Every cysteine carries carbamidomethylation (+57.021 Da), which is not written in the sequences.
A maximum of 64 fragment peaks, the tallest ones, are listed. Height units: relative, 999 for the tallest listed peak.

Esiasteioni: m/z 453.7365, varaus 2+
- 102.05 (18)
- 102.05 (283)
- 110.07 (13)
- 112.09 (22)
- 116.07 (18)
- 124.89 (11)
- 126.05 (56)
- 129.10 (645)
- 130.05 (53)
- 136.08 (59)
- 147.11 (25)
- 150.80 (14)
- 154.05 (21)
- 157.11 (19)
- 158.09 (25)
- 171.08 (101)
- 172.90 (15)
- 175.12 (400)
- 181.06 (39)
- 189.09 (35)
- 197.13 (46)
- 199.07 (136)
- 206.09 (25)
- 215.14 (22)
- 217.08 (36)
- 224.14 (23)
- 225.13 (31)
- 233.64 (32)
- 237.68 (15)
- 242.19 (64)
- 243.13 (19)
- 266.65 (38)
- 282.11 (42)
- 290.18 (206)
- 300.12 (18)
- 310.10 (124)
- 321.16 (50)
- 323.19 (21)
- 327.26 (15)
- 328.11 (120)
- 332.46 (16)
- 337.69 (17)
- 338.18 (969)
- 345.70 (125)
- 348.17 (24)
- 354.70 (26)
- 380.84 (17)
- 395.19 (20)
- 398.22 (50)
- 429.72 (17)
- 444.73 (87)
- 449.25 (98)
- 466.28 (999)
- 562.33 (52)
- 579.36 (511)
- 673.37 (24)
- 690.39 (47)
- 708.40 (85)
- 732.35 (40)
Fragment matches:
| m/z | ion |
|---|---|
| 175.12 | y1 +R |
| 338.18 | y2 +Y |
| 466.28 | y3 +K |
| 579.36 | y4 +L |
| 290.18 | y4^2 |
| 708.40 | y5 +E |
| 354.70 | y5^2 |
| 398.22 | y6^2 +S |
| 199.07 | b2 +[-17.0265]-QS |
| 328.11 | b3 +E |
| 732.35 | b6 +LKY |
| 157.11 | y1-H2O |
| 158.09 | y1-NH3 |
| 321.16 | y2-NH3 |
| 449.25 | y3-NH3 |
| 562.33 | y4-NH3 |
| 690.39 | y5-H2O |
| 345.70 | y5-H2O^2 |
| 181.06 | b2-H2O |
| 310.10 | b3-H2O |
| 171.08 | a2 |
| 300.12 | a3 |
| 444.73 | parent-H2O^2 |
| 189.09 | internal-SE-CO |
| 215.14 | internal-EL-CO |
| 217.08 | internal-SE |
| 242.19 | internal-LK |
| 243.13 | internal-EL |
| 102.05 | imm. E |
| 112.09 | imm. R-NH3 |
| 136.08 | imm. Y |
Possible peptides:
1. [-17.0265]-QSELKYR (99%)
Mods: cyclisation to pyroglutamate on the N-terminus
Monoisotopic mass: 905.4607 Da
Share of listed intensity explained: 79%
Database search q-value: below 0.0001
Neutral mass: 905.458 Da
Residues whose order the peaks leave open: none

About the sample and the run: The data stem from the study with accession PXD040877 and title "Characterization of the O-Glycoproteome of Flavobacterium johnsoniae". Organism of origin: Flavobacterium johnsoniae UW101. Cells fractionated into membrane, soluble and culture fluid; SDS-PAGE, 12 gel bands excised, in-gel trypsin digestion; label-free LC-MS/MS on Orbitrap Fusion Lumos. The sample: strain: UW101; extract: SDS-PAGE gel bands, trypsin digest. Digestion enzyme: trypsin. The experiment used Orbitrap Fusion Lumos as its mass spectrometer.